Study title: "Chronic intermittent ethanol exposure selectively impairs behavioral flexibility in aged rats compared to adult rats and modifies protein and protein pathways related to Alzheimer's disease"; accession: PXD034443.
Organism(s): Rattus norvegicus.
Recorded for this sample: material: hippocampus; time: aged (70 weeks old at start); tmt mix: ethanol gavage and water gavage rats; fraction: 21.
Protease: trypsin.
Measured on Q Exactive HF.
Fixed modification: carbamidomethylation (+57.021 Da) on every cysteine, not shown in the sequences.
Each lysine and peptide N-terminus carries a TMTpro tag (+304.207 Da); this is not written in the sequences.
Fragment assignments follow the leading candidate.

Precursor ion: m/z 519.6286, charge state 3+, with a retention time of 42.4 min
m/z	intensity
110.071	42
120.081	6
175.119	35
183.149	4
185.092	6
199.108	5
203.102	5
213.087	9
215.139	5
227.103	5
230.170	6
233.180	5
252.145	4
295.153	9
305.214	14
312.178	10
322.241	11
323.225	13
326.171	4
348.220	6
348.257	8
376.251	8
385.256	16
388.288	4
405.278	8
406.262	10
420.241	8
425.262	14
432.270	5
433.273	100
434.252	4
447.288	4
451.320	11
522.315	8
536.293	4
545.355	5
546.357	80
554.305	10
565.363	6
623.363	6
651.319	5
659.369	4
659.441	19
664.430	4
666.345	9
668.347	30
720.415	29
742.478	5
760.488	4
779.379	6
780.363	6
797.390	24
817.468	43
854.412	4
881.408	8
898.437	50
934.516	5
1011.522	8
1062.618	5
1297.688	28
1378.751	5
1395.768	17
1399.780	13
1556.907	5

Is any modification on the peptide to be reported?
Nope.

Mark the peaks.
110.07 -> imm. H, 175.12 -> y1+, 215.14 -> LT internal, 295.15 -> y2-NH3+, 305.21 -> cleaved tag, 312.18 -> y2+, 405.28 -> a1+, 425.26 -> y3+, 433.27 -> b1+, 536.29 -> y4-H2O+, 546.36 -> b2+, 554.31 -> y4+, 651.32 -> y5-NH3+, 659.44 -> b3+, 668.35 -> y5+, 742.48 -> b4-H2O+, 760.49 -> b4+, 779.38 -> y6-H2O+, 780.36 -> y6-NH3+, 797.39 -> y6+, 881.41 -> y7-NH3+, 898.44 -> y7+, 1011.52 -> y8+

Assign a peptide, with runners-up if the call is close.
QLLTENELHR
P(correct): 0.99

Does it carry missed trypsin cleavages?
None were missed.